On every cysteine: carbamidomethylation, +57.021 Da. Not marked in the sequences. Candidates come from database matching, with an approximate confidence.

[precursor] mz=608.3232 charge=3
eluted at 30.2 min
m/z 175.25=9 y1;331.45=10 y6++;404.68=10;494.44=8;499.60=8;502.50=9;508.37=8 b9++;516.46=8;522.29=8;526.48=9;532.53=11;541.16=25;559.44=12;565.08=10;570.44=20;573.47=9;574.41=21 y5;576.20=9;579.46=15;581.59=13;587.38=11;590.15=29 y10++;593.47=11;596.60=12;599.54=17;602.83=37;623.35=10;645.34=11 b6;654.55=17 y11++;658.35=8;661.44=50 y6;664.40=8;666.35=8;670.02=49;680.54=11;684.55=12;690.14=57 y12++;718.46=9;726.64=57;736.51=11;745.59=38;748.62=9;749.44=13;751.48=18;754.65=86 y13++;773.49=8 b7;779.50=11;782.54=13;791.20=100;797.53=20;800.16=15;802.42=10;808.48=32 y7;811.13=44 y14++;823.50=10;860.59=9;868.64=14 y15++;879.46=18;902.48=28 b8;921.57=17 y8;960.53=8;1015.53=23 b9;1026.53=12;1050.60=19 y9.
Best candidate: SDIEAEKELFSGTVK[Methyl]R (prob. 0.80); else none of these (prob. 0.20)
Measured neutral mass: 1821.948 Da

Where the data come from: Sample details: run type: fraction series; organism: Candidatus Nanohaloarchaeum antarcticus with Halorubrum lacusprofundi (enrichment co-culture); material: cells (whole cell protein extract); extract: SDS-PAGE gel slice, in-gel trypsin digest; fraction: gel slice 95-175 kDa. Enzymatic digestion was performed using trypsin. The instrument in this experiment was Orbitrap Fusion Lumos. MS2 resolution: low (0.5 m/z tolerance).